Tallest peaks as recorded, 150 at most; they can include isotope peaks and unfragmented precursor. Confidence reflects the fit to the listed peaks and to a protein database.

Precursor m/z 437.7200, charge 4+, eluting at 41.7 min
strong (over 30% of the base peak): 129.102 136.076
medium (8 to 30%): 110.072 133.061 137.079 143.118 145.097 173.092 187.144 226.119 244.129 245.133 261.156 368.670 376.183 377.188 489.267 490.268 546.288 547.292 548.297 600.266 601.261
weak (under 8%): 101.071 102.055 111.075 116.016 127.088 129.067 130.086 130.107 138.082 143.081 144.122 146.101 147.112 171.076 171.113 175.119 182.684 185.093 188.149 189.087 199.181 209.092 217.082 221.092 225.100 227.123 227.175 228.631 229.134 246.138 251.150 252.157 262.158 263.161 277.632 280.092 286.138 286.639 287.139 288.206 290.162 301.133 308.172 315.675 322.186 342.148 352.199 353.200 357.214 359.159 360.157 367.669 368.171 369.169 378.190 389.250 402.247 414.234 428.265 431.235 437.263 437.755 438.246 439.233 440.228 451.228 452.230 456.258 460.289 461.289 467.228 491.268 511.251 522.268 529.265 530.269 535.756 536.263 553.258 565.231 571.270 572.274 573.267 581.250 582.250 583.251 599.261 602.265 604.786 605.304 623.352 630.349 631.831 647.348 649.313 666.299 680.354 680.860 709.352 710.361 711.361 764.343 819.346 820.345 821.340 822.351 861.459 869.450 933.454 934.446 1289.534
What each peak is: 175.12 y1 +R, 288.21 y2 +L, 389.25 y3 +T, 460.29 y4 +A, 623.35 y5 +Y, 861.46 y7 +TH, 431.24 y7++, 631.83 y11++, 680.35 y12++ +P, 173.09 b2 +TA, 145.10 a2, 110.07 imm. H, 136.08 imm. Y, 111.08 imm. H isotope, 137.08 imm. Y isotope, 138.08 imm. Y 2nd isotope, 146.10 a2 isotope, 461.29 y4 isotope, 680.86 y12++ isotope
Peptide call: TATDPSAKDTHYATLR
Conf.: almost certain, 99%
Modified residues: none
Calculated monoisotopic mass: 1746.8537 Da
Error: -1.6 ppm
Cleavages seen: 9 of 15
Neutral mass: 1746.851 Da
Likely co-fragmented peptide: TLHSC(+57.02)YGLDKN (3+), giving 133.06 y1, 261.16 y2, 352.20 b3, 376.18 y3, 439.23 b4, 489.27 y4, 546.29 y5, 599.26 b5, 709.35 y6, 819.35 b7

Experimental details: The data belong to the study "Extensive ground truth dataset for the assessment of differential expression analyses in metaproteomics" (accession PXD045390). Enzyme: trypsin. Acquired on Orbitrap Exploris 480 with HCD.